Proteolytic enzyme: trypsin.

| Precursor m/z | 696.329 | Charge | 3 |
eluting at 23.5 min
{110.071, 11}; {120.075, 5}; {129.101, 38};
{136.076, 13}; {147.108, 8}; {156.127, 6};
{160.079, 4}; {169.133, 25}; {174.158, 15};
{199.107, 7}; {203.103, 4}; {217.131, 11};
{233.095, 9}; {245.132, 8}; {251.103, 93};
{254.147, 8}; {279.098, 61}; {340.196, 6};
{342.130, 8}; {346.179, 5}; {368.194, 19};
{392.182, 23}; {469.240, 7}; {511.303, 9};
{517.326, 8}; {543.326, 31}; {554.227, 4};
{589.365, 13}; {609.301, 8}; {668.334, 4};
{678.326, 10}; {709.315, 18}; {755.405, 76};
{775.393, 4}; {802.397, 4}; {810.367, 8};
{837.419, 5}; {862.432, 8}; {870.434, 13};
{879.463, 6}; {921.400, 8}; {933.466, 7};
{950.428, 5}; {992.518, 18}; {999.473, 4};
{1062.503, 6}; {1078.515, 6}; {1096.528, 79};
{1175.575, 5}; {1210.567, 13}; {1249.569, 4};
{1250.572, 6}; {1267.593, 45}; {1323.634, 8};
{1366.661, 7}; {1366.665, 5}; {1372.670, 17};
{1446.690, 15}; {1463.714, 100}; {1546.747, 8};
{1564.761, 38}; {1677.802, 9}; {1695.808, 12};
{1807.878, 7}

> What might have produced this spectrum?
DYIMTPVGNPEDPDGPNKK
Estimated probability: 99%

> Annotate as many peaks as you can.
129.101 y1-18; 136.076 immonium Y; 199.107 TP internal; 233.095 MT internal; 245.132 IM internal; 251.103 a2; 279.098 b2; 340.196 PNK internal; 342.130 PED internal; 346.179 IMT internal; 368.194 PVGN internal; 392.182 b3; 543.326 y5; 609.301 PDGPNK internal; 755.405 y7; 870.434 y8; 999.473 y9; 1078.515 y10-18; 1096.528 y10; 1210.567 y11; 1250.572 y12-17; 1267.593 y12; 1366.661 y13; 1446.690 y14-17; 1463.714 y14; 1546.747 y15-18; 1564.761 y15; 1677.802 y16-18; 1695.808 y16

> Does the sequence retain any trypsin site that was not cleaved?
Missed cleavage count: 1; located after K18.

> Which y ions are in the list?
y5, y7, y8, y9, y10, y11, y12, y13, y14, y15 and y16.

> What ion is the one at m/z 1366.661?
m/z 1366.661, ion y13, the last 13 residues (VGNPEDPDGPNKK), charge 1+.

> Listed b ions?
b2 and b3.